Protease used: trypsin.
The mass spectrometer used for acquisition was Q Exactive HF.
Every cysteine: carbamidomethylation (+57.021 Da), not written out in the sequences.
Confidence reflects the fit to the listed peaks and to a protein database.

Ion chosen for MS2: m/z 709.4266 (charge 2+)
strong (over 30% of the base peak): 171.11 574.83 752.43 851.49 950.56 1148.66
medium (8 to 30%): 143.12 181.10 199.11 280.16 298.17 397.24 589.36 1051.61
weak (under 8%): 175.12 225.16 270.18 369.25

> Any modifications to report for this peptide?
Modifications to report: none.

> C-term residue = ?
Arginine, written R.

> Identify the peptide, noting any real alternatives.
  GIVPTVVYTSLLR (confident, 99%)

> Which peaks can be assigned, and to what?
y10 1148.66, y7 851.49, y6 752.43, b2 171.11, y10^2 574.83, y8 950.56, y9 1051.61, a2 143.12, int VPT-H2O 280.16, int VPT 298.17, int PT 199.11, y5 589.36, int PT-H2O 181.10, int VPTV 397.24, b3 270.18, y1 175.12

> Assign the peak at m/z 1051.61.
The signal at m/z 1051.61 corresponds to y9, namely the last 9 residues (TVVYTSLLR), charge 1+.